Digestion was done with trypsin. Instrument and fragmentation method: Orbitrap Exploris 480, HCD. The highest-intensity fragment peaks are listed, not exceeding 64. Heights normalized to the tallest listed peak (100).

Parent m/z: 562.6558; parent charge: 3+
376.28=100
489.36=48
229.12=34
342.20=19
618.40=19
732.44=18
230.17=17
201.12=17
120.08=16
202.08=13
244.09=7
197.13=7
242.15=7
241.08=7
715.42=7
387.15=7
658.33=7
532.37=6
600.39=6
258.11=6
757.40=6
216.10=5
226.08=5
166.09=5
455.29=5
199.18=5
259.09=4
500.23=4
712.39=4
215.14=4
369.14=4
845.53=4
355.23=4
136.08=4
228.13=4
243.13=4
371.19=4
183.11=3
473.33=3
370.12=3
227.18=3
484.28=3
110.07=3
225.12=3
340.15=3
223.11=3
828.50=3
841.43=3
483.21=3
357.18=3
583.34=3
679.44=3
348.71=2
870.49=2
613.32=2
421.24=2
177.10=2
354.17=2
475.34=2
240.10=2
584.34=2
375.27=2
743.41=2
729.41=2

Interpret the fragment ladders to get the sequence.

The precursor m/z of 562.6558 at charge 3+ translates to a neutral mass of 1684.946 Da.

Stepping through the y ions from the C-terminus, beginning from water plus a proton (19.018):
y1 376.28: +357.26 = K(+229.16)
y2 489.36: +113.08 = L/I
y3 618.40: +129.04 = E
y4 732.44: +114.04 = N
y5 845.53: +113.09 = L/I
Remainder from the last y ion to MH+: 840.42 = a gap, not read here

With a proton (1.007) as the starting point, the b ladder from the N-terminus reads:
b2 229.12: +228.11 = possibly D + L/I, or E + V, or M + P
b3 342.20: +113.08 = L/I
b4 455.29: +113.09 = L/I
b5 583.34: +128.05 = Q
b6 712.39: +129.05 = E
b7 841.43: +129.04 = E

The steps fix [228.11]LLQEELNELK[+229.1629], where a mass stands for residues that they leave open. L stands for leucine or isoleucine, which have the same mass.

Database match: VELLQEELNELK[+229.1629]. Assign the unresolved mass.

228.11 = VE (calculated 228.111)
The whole peptide comes to 1684.945 Da, against 1684.946 measured.

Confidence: very high
Assigned peaks: 376.28: y1; 489.36: y2; 618.40: y3; 732.44: y4; 845.53: y5; 229.12: b2; 342.20: b3; 455.29: b4; 583.34: b5; 712.39: b6; 841.43: b7; 600.39: y3-H2O; 715.42: y4-NH3; 828.50: y5-NH3; 201.12: a2; 199.18: internal LL-CO; 215.14: internal EL-CO; 216.10: internal NE-CO; 225.12: internal EL-H2O; 226.08: internal NE-H2O; 227.18: internal LL; 228.13: internal LN; 240.10: internal QE-H2O; 241.08: internal EE-H2O; 242.15: internal LQ; 243.13: internal EL; 244.09: internal NE; 258.11: internal QE; 259.09: internal EE; 355.23: internal LLQ; 357.18: internal ELN; 369.14: internal QEE-H2O; 371.19: internal LQE; 387.15: internal QEE; 484.28: internal ELLQ; 500.23: internal LQEE; 230.17: cleaved tag